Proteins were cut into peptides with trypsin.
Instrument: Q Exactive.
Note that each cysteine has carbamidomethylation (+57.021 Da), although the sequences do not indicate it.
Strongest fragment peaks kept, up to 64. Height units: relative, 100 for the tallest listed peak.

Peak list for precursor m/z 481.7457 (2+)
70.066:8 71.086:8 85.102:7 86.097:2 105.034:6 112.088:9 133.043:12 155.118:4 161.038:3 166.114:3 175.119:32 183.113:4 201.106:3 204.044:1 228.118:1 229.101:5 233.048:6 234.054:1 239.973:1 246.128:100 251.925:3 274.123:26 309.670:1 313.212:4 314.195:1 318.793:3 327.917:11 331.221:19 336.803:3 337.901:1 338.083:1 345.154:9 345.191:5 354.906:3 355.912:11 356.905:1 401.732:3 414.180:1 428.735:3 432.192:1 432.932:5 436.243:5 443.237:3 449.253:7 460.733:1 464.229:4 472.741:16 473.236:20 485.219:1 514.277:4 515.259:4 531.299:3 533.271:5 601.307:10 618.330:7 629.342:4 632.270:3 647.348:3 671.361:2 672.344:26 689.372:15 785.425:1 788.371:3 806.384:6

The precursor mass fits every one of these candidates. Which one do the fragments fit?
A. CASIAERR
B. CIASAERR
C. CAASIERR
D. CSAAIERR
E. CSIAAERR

Option B, CIASAERR.

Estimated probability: 0.99
Marked peaks:
* 175.12 = y1+
* 331.22 = y2+
* 531.30 = y4+
* 618.33 = y5+
* 309.67 = y5++
* 689.37 = y6+
* 345.19 = y6++
* 401.73 = y7++
* 274.12 = b2+
* 345.15 = b3+
* 432.19 = b4+
* 632.27 = b6+
* 788.37 = b7+
* 313.21 = y2-H2O+
* 314.20 = y2-NH3+
* 443.24 = y3-NH3+
* 514.28 = y4-NH3+
* 601.31 = y5-NH3+
* 671.36 = y6-H2O+
* 672.34 = y6-NH3+
* 785.43 = y7-NH3+
* 414.18 = b4-H2O+
* 485.22 = b5-H2O+
* 133.04 = a1+
* 246.13 = a2+
* 472.74 = prec-H2O++
* 473.24 = prec-NH3++
* 86.10 = imm L/I
* 112.09 = imm R-NH3